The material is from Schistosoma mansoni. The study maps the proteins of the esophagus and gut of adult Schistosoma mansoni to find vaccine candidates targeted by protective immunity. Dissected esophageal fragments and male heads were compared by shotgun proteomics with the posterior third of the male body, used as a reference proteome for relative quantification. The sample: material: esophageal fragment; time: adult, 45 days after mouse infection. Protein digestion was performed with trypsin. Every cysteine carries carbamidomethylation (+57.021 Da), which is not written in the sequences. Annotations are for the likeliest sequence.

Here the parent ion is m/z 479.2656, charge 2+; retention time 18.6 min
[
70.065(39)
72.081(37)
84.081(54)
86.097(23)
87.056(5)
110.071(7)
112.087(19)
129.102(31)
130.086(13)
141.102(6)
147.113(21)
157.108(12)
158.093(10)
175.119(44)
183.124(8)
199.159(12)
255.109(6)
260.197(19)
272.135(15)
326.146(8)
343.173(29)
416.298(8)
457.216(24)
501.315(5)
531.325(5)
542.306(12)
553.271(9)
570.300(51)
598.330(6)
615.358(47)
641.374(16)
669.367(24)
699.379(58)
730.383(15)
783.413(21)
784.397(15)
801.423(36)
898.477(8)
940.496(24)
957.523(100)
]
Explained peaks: y1 +R at 175.119, y4 +LVN at 501.315, y5 +N at 615.358, y6 +D at 730.383, y7 +A at 801.423, b3 +RAD at 343.173, b4 +N at 457.216, b5 +L at 570.300, b6 +V at 669.367, b7 +N at 783.413, y1-H2O at 157.108, y1-NH3 at 158.093, y2-NH3 at 272.135, y5-NH3 at 598.330, y7-NH3 at 784.397, b3-NH3 at 326.146, b5-NH3 at 553.271, a5 at 542.306, a6 at 641.374, precursor at 957.523, immonium V at 72.081, immonium L/I at 86.097, immonium N at 87.056, immonium R-NH3 at 112.087
Proposed sequence: RADNLVNR
Match probability: 0.99
Also possible: n/a
Calculated mass: 956.5152 Da | Precursor error: +1.5 ppm | Intensity explained: 65% | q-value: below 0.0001 | Precursor neutral mass: 956.517 Da